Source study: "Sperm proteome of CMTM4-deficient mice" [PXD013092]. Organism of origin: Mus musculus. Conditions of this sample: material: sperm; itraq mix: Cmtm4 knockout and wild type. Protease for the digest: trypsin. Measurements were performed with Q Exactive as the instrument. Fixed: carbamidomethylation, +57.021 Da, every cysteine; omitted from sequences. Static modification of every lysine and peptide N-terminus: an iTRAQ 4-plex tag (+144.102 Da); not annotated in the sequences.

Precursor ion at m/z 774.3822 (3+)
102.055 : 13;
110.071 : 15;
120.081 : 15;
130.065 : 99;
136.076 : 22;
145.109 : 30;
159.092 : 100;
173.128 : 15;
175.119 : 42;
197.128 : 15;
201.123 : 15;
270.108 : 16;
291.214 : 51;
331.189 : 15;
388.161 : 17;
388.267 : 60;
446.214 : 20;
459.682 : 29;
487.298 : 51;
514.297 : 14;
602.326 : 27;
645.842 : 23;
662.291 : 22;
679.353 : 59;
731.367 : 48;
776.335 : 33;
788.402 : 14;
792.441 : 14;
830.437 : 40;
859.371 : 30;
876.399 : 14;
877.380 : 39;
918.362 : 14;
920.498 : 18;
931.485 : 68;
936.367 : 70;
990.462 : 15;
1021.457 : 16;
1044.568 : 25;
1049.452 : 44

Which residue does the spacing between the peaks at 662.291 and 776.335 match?
The match is asparagine (N): gap 114.044, residue mass 114.043.

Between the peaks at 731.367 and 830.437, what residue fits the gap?
The difference is 99.070, which corresponds to valine (V), residue mass 99.068.

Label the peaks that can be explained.
175.12,y1
487.30,y4
602.33,y5
731.37,y6
830.44,y7
931.49,y8
1044.57,y9
331.19,b1
446.21,b2
662.29,b4
776.34,b5
877.38,b6
990.46,b7
859.37,b6-H2O
173.13,int(TV-CO)
201.12,int(TV)
102.06,imm(E)
159.09,imm(W)
145.11,tag ion

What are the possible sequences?
WN(deam)TDNTLGTEITVEDQLAR, probability 0.98

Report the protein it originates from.
Non-selective voltage-gated ion channel VDAC1 (Vdac1, Q60932), residues 88 to 106.

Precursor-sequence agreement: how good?
The m/z calculates to 774.3841, so the error is -2.5 ppm.